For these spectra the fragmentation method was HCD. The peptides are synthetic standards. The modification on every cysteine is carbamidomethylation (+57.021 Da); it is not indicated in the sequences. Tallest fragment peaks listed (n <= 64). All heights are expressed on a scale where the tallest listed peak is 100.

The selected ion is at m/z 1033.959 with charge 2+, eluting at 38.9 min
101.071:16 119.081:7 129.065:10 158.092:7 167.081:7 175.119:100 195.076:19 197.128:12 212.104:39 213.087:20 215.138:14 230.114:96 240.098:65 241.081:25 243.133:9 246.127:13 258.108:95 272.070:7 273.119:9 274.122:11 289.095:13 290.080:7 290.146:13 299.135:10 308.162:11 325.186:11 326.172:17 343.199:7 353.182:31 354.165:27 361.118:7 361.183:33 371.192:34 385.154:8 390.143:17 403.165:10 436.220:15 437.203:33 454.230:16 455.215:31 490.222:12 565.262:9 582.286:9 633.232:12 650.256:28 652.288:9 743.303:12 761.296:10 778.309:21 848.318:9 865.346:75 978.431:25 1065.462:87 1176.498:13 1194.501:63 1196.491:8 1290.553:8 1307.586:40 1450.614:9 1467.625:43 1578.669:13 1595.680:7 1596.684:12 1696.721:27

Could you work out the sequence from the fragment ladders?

The precursor at m/z 1033.959 with charge 2+ has a neutral mass of 2065.903 Da.

y ladder from the C-terminus, baseline water + proton = 19.018:
y1 175.119: +156.101 = R
y2 290.146: +115.027 = D
y3 361.183: +71.037 = A
y4 490.222: +129.039 = E
y5 650.256: +160.034 = C(+57.02)
y6 778.309: +128.053 = Q
y7 865.346: +87.037 = S
y8 978.431: +113.085 = L/I
y9 1065.462: +87.031 = S
y10 1194.501: +129.039 = E
y11 1307.586: +113.085 = L/I
y12 1467.625: +160.039 = C(+57.02)
y13 1595.680: +128.055 = Q
y14 1696.721: +101.041 = T
Step from the last y ion to MH+: 370.19 = an unread stretch

b ladder from the N-terminus, baseline proton = 1.007:
b2 258.108: +257.101 = a gap consistent with A + W, or C(+57.02) + P, or E + Q
b3 371.192: +113.084 = L/I

From these steps alone: [gap 257.101]LTQCLESLSQCEADR. Any L could be I.

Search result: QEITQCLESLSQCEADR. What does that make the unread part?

Gap 257.101 -> QE (257.101)
Total: 2065.904 Da calculated, 2065.903 Da from the precursor.

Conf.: confident
Annotation: a1 (101.07), y1-NH3 (158.09), y1 (175.12), internal IT-H2O (197.13), internal IT (215.14), a2 (230.11), b2-H2O (240.10), b2-NH3 (241.08), internal EI (243.13), internal CL-CO (246.13), b2 (258.11), internal CE-H2O (272.07), y2-NH3 (273.12), internal CL (274.12), internal QC (289.10), internal CE (290.08), y2 (290.15), a3 (343.20), b3-H2O (353.18), b3-NH3 (354.17), internal CEA (361.12), y3 (361.18), b3 (371.19), internal CLE-H2O (385.15), internal TQC (390.14), internal CLE (403.17), b4-H2O (454.23), b4-NH3 (455.22), y4 (490.22), b5-H2O (582.29), y5-NH3 (633.23), y5 (650.26), b6-NH3 (743.30), y6 (778.31), y7-NH3 (848.32), y7 (865.35), y8 (978.43), y9 (1065.46), y10-H2O (1176.50), y10 (1194.50), y11-NH3 (1290.55), y11 (1307.59), y12 (1467.63), y13 (1595.68), y13 M+1 (1596.68), y14 (1696.72)